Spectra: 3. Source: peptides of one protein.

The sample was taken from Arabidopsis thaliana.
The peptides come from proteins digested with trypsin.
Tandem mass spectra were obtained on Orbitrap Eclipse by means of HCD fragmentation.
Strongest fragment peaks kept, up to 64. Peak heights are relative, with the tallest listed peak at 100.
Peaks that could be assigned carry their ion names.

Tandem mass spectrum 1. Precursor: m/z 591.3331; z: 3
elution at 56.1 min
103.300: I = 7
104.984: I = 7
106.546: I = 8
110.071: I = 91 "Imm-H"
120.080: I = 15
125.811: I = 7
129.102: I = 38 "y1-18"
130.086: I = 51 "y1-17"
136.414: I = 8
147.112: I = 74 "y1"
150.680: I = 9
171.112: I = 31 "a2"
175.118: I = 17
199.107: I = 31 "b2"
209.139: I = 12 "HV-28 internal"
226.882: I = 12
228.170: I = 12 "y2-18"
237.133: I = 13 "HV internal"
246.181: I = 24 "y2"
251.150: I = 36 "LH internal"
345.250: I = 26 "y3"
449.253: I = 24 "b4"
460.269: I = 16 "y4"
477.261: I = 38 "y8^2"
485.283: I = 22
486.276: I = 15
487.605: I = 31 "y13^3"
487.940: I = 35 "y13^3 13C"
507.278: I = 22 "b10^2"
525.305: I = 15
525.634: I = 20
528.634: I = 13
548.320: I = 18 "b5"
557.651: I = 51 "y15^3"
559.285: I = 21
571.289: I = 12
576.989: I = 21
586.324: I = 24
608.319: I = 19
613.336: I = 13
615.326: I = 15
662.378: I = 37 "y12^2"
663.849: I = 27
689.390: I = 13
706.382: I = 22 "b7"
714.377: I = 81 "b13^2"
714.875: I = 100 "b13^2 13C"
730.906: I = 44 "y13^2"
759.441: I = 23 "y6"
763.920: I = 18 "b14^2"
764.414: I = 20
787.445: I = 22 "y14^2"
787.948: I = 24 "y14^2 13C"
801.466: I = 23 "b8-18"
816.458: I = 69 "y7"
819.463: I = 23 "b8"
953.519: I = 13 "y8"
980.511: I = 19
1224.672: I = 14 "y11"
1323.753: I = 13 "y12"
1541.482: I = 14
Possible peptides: {"TPLHVASLHGWIDVVK": "high, 99%"}

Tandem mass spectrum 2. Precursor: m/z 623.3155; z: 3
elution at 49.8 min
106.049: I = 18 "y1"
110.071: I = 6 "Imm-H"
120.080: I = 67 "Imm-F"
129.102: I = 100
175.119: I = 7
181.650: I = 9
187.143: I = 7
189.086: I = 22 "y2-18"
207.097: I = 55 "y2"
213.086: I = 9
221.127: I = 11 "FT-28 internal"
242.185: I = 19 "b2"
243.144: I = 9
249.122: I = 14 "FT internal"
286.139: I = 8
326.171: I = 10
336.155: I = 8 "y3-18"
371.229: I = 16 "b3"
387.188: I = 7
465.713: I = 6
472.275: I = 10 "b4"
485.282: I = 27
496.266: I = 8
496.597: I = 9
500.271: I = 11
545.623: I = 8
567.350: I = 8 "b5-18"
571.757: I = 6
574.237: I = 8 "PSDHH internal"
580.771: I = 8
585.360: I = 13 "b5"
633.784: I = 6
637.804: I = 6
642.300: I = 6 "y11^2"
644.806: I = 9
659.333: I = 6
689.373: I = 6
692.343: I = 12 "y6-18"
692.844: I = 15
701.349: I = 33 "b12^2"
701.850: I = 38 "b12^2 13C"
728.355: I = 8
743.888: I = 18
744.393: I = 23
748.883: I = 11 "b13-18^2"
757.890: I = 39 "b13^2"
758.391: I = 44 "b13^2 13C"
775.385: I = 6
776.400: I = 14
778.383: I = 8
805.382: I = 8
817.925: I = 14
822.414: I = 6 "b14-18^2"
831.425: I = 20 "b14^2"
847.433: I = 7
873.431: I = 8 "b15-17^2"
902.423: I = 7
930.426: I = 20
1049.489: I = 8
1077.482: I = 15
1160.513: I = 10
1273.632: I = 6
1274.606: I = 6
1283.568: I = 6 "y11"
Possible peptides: {"IKETLPSDHHWGLFTS": "high, 99%"}

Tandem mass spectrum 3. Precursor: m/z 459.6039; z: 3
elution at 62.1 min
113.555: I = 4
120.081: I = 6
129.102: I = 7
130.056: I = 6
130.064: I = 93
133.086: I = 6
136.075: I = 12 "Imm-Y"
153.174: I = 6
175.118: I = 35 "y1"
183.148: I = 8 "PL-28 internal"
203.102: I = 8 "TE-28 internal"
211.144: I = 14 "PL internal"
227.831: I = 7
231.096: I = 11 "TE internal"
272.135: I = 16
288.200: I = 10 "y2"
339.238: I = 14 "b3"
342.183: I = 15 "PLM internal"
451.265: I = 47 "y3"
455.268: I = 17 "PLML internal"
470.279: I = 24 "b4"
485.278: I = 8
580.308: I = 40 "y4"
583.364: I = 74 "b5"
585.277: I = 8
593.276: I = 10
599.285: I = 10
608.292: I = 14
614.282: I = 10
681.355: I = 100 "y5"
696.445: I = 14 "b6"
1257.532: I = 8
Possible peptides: {"KPLMLITEYLR": "high, 99%"}

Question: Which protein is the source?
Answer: Serine/threonine-protein kinase VIK (VIK, Q9XI87).

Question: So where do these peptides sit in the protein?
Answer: TPLHVASLHGWIDVVK (73-88), KPLMLITEYLR (231-241), IKETLPSDHHWGLFTS (423-438).

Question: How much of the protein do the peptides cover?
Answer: 43 of 438 amino acid residues (10%).